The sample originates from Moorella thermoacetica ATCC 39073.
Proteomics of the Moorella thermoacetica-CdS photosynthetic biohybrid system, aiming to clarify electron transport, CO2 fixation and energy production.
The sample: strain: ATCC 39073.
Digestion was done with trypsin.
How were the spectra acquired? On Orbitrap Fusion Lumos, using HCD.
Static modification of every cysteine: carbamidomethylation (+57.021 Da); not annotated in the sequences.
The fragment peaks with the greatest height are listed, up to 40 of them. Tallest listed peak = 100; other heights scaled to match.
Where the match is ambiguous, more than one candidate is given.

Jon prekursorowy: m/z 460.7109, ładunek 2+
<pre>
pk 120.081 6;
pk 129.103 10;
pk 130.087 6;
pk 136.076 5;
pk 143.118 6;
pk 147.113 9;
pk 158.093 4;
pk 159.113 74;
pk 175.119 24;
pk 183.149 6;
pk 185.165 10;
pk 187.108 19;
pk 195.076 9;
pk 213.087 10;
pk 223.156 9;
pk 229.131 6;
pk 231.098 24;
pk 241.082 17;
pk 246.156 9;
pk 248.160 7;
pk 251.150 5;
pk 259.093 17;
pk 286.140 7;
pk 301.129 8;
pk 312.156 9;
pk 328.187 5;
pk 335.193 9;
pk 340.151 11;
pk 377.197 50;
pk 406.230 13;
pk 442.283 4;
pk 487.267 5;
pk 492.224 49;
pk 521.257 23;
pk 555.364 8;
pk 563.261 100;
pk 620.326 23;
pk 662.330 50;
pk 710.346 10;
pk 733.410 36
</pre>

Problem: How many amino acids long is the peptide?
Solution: It has 8 residues.

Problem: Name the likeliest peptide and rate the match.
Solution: EEVADMAR
ID confidence: very strong, 99%

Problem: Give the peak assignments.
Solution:
  158.093 y1-17
  175.119 y1
  229.131 y2-17
  231.098 a2
  241.082 b2-18
  246.156 y2
  259.093 b2
  286.140 VAD internal
  340.151 b3-18
  377.197 y3
  492.224 y4
  563.261 y5
  662.330 y6

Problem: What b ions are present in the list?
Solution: b2.

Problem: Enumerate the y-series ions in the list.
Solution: y1, y2, y3, y4, y5 and y6.